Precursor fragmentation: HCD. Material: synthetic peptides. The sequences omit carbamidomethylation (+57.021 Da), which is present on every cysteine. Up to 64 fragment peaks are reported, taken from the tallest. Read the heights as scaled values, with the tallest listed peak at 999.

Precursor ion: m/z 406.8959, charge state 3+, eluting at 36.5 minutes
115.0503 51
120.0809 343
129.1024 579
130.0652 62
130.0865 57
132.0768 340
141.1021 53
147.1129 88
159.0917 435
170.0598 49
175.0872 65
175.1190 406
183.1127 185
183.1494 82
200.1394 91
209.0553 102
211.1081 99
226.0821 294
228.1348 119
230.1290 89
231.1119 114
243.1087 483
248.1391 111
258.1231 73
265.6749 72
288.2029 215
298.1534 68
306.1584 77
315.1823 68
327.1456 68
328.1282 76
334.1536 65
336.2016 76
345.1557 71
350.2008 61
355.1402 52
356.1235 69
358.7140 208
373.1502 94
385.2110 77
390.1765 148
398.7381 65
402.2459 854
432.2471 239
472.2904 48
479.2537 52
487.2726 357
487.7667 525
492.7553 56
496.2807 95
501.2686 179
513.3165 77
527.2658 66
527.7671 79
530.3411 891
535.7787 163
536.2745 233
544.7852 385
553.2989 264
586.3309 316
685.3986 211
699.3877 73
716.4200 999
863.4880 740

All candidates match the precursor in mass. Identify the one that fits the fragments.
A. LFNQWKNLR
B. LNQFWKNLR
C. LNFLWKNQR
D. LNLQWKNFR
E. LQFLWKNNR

(B)
Count the b and y ions that match: 8 for A, 12 for B, 4 for C, 4 for D and 2 for E.

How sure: confident
Annotated peaks:
716.42 y5
530.34 y4
402.25 y3
863.49 y6
487.77 y7-NH3^2
243.11 int(NQ)
159.09 imm(W)
175.12 y1
544.79 y8-NH3^2
120.08 imm(F)
553.30 y8^2
432.25 y6^2
288.20 y2
358.71 y5^2
390.18 int(NQF)
228.13 b2
211.11 b2-NH3
496.28 y7^2
200.14 a2
306.16 int(FW-CO)
513.32 y4-NH3
699.39 y5-NH3
265.67 y4^2
315.18 int(WK)
334.15 int(FW)
350.20 y5-NH3^2